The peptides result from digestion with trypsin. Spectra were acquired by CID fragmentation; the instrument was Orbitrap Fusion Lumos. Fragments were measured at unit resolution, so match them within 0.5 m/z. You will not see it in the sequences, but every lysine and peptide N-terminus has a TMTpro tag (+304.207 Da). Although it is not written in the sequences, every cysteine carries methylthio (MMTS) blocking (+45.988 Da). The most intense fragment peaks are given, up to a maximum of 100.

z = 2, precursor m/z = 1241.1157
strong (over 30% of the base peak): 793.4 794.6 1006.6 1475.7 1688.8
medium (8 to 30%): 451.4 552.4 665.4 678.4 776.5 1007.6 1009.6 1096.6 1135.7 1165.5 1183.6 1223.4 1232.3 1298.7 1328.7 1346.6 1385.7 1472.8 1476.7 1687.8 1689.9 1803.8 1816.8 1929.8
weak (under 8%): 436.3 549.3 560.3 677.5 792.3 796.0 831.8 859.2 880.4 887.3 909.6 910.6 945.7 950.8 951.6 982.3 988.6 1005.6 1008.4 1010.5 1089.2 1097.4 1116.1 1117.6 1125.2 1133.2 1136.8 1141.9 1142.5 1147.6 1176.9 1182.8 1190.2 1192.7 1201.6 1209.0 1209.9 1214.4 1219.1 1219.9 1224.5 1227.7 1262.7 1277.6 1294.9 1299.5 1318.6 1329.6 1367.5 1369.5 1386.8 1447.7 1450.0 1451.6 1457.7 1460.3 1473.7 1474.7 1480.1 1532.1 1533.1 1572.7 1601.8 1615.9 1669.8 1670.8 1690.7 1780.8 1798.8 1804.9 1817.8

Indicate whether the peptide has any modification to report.
Nope.

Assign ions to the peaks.
436.3 b1 | 451.4 y1 | 549.3 b2 | 552.4 y2 | 665.4 y3 | 678.4 b3 | 776.5 y4-H2O | 793.4 b4 | 794.6 y4 | 880.4 b5 | 909.6 y5 | 910.6 y5 isotope | 988.6 y6-H2O | 1006.6 y6 | 1007.6 y6 isotope | 1009.6 b6 | 1010.5 b6 isotope | 1096.6 b7 | 1097.4 b7 isotope | 1117.6 y7-H2O | 1135.7 y7 | 1136.8 y7 isotope | 1165.5 b8-H2O | 1183.6 b8 | 1232.3 parent-H2O 2+ | 1298.7 y8 | 1318.6 a9 | 1328.7 b9-H2O | 1329.6 b9-H2O isotope | 1346.6 b9 | 1385.7 y9 | 1386.8 y9 isotope | 1447.7 a10 | 1457.7 b10-H2O | 1472.8 y10 | 1473.7 y10 isotope | 1475.7 b10 | 1476.7 b10 isotope | 1572.7 b11 | 1601.8 y11 | 1669.8 b12-H2O | 1687.8 b12 | 1688.8 y12 | 1689.9 y12 isotope | 1798.8 b13-H2O | 1803.8 y13 | 1804.9 y13 isotope | 1816.8 b13 | 1817.8 b13 isotope | 1929.8 b14

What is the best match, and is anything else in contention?
MLEDSESSYEPDELTK
Match probability: 99%
Also possible: nothing close